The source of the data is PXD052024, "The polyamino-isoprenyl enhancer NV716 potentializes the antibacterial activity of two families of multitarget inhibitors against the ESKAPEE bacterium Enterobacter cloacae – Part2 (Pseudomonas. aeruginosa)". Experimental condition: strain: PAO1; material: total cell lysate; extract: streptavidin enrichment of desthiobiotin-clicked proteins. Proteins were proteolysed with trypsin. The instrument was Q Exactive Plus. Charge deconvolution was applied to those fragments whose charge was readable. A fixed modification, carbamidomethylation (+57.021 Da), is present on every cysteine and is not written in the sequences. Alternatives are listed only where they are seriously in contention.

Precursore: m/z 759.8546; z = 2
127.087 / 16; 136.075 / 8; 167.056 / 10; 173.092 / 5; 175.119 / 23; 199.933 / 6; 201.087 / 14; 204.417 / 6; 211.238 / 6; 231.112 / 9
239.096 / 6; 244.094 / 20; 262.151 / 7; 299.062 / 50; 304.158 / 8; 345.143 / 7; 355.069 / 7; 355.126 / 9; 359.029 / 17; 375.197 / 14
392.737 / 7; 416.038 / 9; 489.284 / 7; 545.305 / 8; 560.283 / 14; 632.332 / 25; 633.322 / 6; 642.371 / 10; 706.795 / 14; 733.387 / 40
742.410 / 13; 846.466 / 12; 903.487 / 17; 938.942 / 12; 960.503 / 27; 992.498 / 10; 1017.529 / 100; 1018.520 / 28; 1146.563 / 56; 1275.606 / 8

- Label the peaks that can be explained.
  int. AE-CO at 173.092, y1 at 175.119, int. AE at 201.087, b3 at 244.094, y2 at 304.158, b4-H2O at 355.126, y3 at 375.197, y5 at 545.305, y6 at 632.332, y7 at 733.387, y8 at 846.466, y9 at 903.487, y10 at 960.503, y11 at 1017.529, y12 at 1146.563, y13 at 1275.606

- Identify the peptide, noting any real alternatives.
  GDAEEGGGLTSGLAER
Confidence in the match: very high, 99%
Could also be: none

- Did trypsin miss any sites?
  Count: 0.